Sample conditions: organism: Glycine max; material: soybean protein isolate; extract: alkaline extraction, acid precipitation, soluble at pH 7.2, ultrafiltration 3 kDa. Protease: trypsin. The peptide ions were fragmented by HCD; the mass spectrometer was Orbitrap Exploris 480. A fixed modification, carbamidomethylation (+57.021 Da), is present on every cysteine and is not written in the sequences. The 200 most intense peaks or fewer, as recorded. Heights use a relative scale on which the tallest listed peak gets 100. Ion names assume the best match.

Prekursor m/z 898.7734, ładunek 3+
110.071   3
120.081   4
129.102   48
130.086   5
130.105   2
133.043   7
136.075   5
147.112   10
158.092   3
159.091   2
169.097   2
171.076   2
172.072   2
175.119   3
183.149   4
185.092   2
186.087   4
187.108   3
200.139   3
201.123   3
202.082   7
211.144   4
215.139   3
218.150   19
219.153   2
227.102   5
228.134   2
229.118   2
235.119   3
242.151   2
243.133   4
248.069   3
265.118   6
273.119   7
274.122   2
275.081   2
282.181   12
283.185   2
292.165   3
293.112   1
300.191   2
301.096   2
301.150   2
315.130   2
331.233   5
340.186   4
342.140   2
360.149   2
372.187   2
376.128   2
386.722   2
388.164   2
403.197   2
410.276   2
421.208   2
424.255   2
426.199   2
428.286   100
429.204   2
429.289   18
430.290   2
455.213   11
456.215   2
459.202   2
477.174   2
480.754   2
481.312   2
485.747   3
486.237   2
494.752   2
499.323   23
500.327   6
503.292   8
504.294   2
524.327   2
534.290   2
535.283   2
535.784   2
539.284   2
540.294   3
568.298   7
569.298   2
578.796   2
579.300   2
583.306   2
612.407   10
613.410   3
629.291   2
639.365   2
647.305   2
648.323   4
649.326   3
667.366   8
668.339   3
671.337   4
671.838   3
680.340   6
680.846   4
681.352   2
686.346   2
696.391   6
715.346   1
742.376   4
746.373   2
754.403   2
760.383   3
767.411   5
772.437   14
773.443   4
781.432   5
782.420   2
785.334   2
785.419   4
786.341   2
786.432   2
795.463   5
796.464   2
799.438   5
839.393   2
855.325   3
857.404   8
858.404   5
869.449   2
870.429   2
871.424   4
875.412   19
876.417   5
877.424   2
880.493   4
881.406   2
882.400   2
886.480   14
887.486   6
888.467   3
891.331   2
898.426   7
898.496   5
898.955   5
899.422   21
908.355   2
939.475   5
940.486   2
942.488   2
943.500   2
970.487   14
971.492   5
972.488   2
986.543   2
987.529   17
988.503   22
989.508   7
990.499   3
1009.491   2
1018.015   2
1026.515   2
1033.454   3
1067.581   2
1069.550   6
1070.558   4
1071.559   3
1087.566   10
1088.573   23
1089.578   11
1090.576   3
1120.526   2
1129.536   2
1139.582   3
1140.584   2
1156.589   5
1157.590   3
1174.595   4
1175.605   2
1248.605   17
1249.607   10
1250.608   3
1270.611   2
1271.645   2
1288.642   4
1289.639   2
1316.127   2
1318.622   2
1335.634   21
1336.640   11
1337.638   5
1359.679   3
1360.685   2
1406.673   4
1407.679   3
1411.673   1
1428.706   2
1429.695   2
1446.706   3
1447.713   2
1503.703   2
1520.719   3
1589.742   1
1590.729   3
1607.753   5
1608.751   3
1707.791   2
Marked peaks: 428.286 -> y4+, 129.102 -> y1-H2O+, 1088.573 -> y10+, 499.323 -> y5+, 988.503 -> b8+, 1335.634 -> y12+, 218.150 -> y2+, 875.412 -> b7+, 429.289 -> y4+ 13C, 987.529 -> y9+, 1248.605 -> y11+, 886.480 -> y8+, 970.487 -> b8-H2O+, 772.437 -> y7+, 282.181 -> internal-LAP, 1089.578 -> y10+ 13C, 455.213 -> internal-PELD, 1336.640 -> y12+ 13C, 147.112 -> y1+, 612.407 -> y6+, 1249.607 -> y11+ 13C, 1087.566 -> b9+, 667.366 -> internal-PELDIV, 857.404 -> b7-H2O+, 568.298 -> internal-PELDI, 989.508 -> b8+ 13C, 202.082 -> internal-SN, 133.043 -> Imm-C(cam), 273.119 -> internal-SNA, 1069.550 -> b9-H2O+, 265.118 -> a2+, 887.486 -> y8+ 13C, 500.327 -> y5+ 13C, 680.340 -> b12++, 1337.638 -> y12+ 13C2, 136.075 -> Imm-Y, 1156.589 -> b10-H2O+, 1607.753 -> y15+, 876.417 -> b7+ 13C, 971.492 -> b8-H2O+ 13C, 227.102 -> internal-PE, 858.404 -> b7-H2O+ 13C, 331.233 -> y3+, 130.086 -> y1-NH3+, 243.133 -> internal-EL, 680.846 -> b12++ 13C, 211.144 -> internal-PL, 186.087 -> internal-NA, 1174.595 -> b10+, 671.337 -> b12-H2O++, 183.149 -> internal-PL-CO, 773.443 -> y7+ 13C, 742.376 -> b6-H2O+, 1406.673 -> y13+, 340.186 -> internal-PEL, 1070.558 -> b9-H2O+ 13C, 1288.642 -> b11+, 671.838 -> b12-H2O++ 13C, 1359.679 -> b12+, 1520.719 -> y14+, 200.139 -> y2-H2O+, 1608.751 -> y15+ 13C, 215.139 -> internal-EL-CO, 1033.454 -> b18-NH3++, 1090.576 -> y10+ 13C2, 485.747 -> b8-H2O++, 292.165 -> internal-YK, 158.092 -> internal-NA-CO, 613.410 -> y6+ 13C, 1590.729 -> y15-NH3+, 1446.706 -> b13+, 1157.590 -> b10-H2O+ 13C, 1071.559 -> b9-H2O+ 13C2, 201.123 -> y2-NH3+, 1407.679 -> y13+ 13C, 760.383 -> b6+, 1250.608 -> y11+ 13C2, 248.069 -> internal-SC, 187.108 -> internal-VS, 388.164 -> internal-NCL, 229.118 -> internal-LD, 1318.622 -> y12-NH3+, 569.298 -> internal-PELDI 13C, 1175.605 -> b10+ 13C, 494.752 -> b8++, 535.784 -> y10-H2O++, 275.081 -> internal-NC, 579.300 -> b10-H2O++ 13C, 629.291 -> b5-H2O+, 376.128 -> internal-TNC, 429.204 -> b7-H2O++, 403.197 -> b3-H2O+, 300.191 -> internal-IVS, 430.290 -> y4+ 13C2, 869.449 -> y8-NH3+, 486.237 -> b8-NH3++, 1360.685 -> b12+ 13C, 410.276 -> y4-H2O+, 386.722 -> y7++, 283.185 -> internal-LAP 13C, 1429.695 -> b13-NH3+, 578.796 -> b10-H2O++, 477.174 -> internal-CTTN, 274.122 -> internal-CL, 647.305 -> b5+, 360.149 -> internal-SNAS, 681.352 -> b12++ 13C2, 1428.706 -> b13-H2O+, 877.424 -> b7+ 13C2, 456.215 -> internal-PELD 13C, 459.202 -> internal-NCLA, 372.187 -> b6-NH3++, 1289.639 -> b11+ 13C, 421.208 -> b3+, 535.283 -> b9-H2O++, 1503.703 -> y14-NH3+, 972.488 -> b8-H2O+ 13C2, 130.105 -> y1-H2O+ 13C, 219.153 -> y2+ 13C, 301.150 -> internal-VSN, 1447.713 -> b13+ 13C, 1707.791 -> b15+, 169.097 -> internal-AP, 715.346 -> b13-NH3++, 293.112 -> b2+
Shortlist:
- EYKPELDIVSNASCTTNCLAPLAK (prob. 0.99)
Mass error: -2.1 ppm
Backbone bonds with an ion: 21 of 23
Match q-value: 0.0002
Observed mass: 2693.298 Da
Order not fixed by the main ion series: E1-Y2, P4-E5